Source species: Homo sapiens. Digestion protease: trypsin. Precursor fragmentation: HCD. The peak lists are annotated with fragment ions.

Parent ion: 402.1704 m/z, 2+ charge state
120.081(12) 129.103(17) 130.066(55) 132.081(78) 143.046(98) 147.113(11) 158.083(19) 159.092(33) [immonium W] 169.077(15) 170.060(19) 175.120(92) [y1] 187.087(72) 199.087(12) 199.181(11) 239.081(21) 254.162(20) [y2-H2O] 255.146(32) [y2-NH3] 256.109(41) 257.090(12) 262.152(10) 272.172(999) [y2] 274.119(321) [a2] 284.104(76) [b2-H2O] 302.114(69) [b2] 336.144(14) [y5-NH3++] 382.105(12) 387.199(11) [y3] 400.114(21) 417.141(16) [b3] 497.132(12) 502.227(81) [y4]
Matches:
1. DWDDPR (90%)
Modified residues: none; Elemental formula: C34H46N10O13; Mass error: +2.1 ppm; Explained intensity: 76%; From protein: Glutamine--tRNA ligase (QARS1, P47897); Species: Homo sapiens